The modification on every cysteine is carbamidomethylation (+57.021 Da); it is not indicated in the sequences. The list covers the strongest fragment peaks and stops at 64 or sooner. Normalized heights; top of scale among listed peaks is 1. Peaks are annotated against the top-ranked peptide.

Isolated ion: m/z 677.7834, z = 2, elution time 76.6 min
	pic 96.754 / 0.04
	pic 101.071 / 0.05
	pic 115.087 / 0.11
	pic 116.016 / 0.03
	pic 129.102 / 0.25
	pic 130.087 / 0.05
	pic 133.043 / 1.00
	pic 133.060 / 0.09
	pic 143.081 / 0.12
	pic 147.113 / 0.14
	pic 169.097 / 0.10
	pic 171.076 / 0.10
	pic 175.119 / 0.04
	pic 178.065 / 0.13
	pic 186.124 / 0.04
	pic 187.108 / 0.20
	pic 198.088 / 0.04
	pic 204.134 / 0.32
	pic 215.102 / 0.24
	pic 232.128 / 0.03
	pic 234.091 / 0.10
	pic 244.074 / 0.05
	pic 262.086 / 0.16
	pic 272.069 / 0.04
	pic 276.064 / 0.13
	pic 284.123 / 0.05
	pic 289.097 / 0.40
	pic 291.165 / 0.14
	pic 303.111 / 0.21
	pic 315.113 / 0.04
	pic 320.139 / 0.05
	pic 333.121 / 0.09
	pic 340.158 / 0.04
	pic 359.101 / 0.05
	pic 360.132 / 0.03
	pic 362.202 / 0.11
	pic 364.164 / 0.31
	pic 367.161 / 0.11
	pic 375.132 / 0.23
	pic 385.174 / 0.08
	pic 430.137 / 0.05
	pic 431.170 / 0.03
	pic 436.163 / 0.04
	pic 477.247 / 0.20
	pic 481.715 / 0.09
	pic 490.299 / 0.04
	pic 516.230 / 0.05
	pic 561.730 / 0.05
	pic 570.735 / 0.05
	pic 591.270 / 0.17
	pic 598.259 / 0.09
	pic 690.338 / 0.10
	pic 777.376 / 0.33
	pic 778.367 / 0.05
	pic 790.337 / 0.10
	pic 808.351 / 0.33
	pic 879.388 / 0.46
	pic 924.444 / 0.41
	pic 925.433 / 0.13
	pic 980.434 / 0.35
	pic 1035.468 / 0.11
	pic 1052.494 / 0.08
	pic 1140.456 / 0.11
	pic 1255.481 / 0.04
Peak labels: C(cam) immonium 133.043; y8 879.388; y9 980.434; y7 808.351; y2 204.134; y3 364.164; y1-18 129.102; b2 215.102; b3 375.132; a2 187.108; y4 477.247; y1 147.113; y10 1140.456; y7-18 790.337; y9-18^2+ 481.715; CTA internal 333.121; y10-18^2+ 561.730; y1-17 130.087; y10^2+ 570.735; y6^2+ 340.158; y11 1255.481; y2-18 186.124; CTA-18 internal 315.113
Matches:
  VDCTAESDLCGK - very strong
Calculated monoisotopic mass: 1353.5541 Da; Mass error: -1.3 ppm; Matched intensity: 53%; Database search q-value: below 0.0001; From protein: Protein disulfide-isomerase (TRIADDRAFT_63251, B3RSE4); Location: 77-88; Order not shown by the fragments: S7-D8

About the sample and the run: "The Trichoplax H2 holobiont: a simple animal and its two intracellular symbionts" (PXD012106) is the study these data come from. Sample origin: Trichoplax sp. H2. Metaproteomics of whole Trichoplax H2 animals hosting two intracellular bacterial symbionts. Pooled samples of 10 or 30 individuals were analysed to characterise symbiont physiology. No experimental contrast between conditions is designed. Sample details: material: whole animals. enzyme=trypsin. Spectra were acquired by HCD fragmentation; the instrument was Q Exactive.